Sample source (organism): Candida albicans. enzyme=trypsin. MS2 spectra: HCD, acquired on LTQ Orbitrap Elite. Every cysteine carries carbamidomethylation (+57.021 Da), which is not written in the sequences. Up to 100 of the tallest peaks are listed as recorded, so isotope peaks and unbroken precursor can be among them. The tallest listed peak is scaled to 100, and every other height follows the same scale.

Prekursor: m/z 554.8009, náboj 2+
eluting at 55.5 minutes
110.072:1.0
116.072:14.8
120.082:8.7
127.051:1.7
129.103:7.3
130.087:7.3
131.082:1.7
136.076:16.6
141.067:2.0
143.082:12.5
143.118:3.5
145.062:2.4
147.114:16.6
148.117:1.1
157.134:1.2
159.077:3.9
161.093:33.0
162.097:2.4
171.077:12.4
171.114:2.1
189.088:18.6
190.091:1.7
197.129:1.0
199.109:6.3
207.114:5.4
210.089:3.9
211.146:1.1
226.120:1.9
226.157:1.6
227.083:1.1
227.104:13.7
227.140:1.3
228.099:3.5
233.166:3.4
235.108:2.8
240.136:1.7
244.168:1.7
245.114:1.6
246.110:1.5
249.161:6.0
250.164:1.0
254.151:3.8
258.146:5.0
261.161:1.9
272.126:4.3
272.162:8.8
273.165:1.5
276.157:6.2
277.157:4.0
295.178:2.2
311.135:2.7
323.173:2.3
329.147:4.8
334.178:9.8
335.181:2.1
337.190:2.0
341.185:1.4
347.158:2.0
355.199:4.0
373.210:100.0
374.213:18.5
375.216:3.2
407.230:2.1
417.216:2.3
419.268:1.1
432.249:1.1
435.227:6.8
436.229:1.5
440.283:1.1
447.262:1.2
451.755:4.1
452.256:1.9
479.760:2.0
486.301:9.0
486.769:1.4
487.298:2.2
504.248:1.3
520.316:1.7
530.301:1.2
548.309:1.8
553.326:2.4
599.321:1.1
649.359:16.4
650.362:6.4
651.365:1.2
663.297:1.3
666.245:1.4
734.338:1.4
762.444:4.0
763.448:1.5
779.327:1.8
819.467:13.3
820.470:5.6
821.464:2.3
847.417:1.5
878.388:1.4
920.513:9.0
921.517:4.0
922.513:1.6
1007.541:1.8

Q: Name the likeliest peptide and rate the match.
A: TSTGIYIPEK - 0.99

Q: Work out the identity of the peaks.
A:
373.210: y3
161.093: a2
189.088: b2
374.213: y3 M+1
136.076: immonium Y
147.114: y1
649.359: y5
227.104: internal PE
819.467: y7
171.077: b2-H2O
334.178: internal GIY
920.513: y8
272.162: internal TGI
129.103: y1-H2O
130.087: y1-NH3
435.227: internal TGIY
650.362: y5 M+1
199.109: internal PE-CO
276.157: y2
249.161: internal IY-CO
820.470: y7 M+1
258.146: y2-H2O
329.147: b4-H2O
272.126: b3-H2O
451.755: y8-H2O++
277.157: internal IY
355.199: y3-H2O
762.444: y6
921.517: y8 M+1
159.077: internal TG
254.151: internal TGI-H2O
228.099: internal STG-H2O
143.118: internal GI-CO
375.216: y3 M+2
162.097: a2 M+1
171.114: internal GI
335.181: internal GIY M+1
347.158: b4
141.067: internal TG-H2O
452.256: y8-H2O++ M+1
1007.541: y9
190.091: b2 M+1
131.082: internal TG-CO
922.513: y8 M+2
763.448: y6 M+1
436.229: internal TGIY M+1
246.110: internal STG
273.165: internal TGI M+1
651.365: y5 M+2
447.262: internal GIYI
148.117: y1 M+1
211.146: internal IP
250.164: internal IY-CO M+1

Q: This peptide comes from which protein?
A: 10 kDa heat shock protein, mitochondrial (CAALFM_C114090WA, A0A1D8PFU8), residues 29 to 38.

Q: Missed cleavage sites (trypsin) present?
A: It has none.